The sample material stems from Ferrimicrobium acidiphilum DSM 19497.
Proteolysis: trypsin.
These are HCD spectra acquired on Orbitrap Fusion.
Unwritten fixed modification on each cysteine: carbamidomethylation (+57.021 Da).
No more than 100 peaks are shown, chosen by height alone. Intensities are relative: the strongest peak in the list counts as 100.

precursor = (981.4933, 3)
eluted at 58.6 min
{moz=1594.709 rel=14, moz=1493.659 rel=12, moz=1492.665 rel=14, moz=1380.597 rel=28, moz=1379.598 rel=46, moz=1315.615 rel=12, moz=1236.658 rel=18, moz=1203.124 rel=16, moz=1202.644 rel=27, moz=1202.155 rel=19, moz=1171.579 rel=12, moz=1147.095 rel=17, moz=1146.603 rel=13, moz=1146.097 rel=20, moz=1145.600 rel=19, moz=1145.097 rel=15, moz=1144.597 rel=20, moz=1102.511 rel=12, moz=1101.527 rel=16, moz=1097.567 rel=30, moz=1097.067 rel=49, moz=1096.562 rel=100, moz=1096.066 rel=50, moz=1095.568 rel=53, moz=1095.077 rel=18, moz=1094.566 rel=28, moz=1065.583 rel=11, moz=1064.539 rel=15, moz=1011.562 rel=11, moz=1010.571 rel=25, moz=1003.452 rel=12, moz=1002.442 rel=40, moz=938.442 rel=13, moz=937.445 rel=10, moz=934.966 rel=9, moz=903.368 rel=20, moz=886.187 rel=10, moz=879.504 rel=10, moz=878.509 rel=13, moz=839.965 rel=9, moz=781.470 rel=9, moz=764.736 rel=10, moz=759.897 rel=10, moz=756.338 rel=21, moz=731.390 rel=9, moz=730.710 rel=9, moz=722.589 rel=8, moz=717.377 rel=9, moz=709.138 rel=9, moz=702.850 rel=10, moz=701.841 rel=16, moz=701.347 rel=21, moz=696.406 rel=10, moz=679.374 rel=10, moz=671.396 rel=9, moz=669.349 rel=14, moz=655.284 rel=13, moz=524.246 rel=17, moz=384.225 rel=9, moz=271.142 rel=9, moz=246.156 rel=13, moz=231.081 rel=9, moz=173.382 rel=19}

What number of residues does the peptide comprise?
Number of residues: 26.

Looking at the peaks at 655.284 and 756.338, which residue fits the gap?
The difference is 101.054, which corresponds to threonine (T), residue mass 101.048.

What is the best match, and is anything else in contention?
NVGLIQASLNPELTIDYVVM(+15.99)TMYDAR (confidence 99%)

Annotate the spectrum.
1379.598: y(11), 1002.442: y(8), 1380.597: y(11) isotope, 1010.571: b(10), 756.338: y(6), 903.368: y(7), 1236.658: b(12), 524.246: y(4), 1101.527: y(9), 1492.665: y(12), 669.349: internal-PELTID, 938.442: y(8)-CH4SO, 878.509: b(9)-H2O, 655.284: y(5), 246.156: y(2), 1003.452: y(8) isotope, 1493.659: y(12) isotope, 679.374: b(7)-NH3, 696.406: b(7), 384.225: b(4), 271.142: b(3)

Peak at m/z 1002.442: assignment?
The signal at m/z 1002.442 is annotated y(8): the last 8 residues (VMTMYDAR), charge 1+.

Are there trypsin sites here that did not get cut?
It has none.

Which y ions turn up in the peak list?
y2, y4, y5, y6, y7, y8, y9, y11 and y12.

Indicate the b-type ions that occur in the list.
b3, b4, b7, b10 and b12.